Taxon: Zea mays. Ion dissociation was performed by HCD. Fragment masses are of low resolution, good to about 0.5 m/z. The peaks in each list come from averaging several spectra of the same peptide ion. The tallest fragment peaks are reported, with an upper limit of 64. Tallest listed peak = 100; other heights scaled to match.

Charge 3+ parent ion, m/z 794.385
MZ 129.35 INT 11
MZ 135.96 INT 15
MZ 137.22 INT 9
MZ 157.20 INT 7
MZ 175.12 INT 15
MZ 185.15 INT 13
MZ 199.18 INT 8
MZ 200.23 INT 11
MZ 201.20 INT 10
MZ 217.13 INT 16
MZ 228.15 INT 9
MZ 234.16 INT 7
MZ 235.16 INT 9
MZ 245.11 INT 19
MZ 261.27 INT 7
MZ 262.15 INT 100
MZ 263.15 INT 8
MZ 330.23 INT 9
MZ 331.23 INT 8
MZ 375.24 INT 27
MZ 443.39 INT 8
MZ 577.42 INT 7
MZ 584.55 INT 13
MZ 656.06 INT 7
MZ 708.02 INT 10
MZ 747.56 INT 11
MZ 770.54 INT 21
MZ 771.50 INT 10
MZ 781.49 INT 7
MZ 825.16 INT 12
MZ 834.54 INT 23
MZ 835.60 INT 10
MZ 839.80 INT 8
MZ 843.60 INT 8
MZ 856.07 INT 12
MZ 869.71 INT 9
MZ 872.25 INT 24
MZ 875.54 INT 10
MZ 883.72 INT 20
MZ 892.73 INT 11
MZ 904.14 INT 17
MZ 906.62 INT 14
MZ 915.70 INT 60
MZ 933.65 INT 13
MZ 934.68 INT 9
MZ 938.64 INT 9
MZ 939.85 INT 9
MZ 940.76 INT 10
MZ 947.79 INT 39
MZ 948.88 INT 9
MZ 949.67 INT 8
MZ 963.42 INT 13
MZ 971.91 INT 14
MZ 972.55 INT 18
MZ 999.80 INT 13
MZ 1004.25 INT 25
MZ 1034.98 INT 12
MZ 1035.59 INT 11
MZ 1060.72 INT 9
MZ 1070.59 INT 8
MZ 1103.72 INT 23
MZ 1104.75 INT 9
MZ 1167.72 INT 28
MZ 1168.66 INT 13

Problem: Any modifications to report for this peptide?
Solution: Yes (oxidation on M9, carbamidomethylation on C11 and oxidation on M20).

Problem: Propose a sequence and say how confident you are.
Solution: {"FNIISGTSM(ox)SC(cam)PHVSGIAAM(ox)LR": "high"}

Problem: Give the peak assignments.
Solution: 175.12 (y1), 577.42 (y5), 747.56 (y7), 834.54 (y8), 933.65 (y9), 1070.59 (y10), 1167.72 (y11), 584.55 (y11++), 443.39 (y12+++), 708.02 (y13++), 781.49 (y14++), 825.16 (y15++), 875.54 (y16++), 904.14 (y17++), 947.79 (y18++), 1004.25 (y19++), 1060.72 (y20++), 262.15 (b2), 375.24 (b3), 157.20 (y1-H2O), 245.11 (b2-NH3), 234.16 (a2), 938.64 (b18++ or y18-H2O++), 835.60 (y8 isotope), 934.68 (y9 isotope), 1168.66 (y11 isotope)

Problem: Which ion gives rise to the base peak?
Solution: Assignment for m/z 262.15: b2, i.e. the first 2 residues (FN), charge 1+.

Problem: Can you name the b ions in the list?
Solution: b2 and b3.

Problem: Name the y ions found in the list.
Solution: y1, y5, y7, y8, y9, y10, y11, y12, y13, y14, y15, y16, y17, y18, y19 and y20.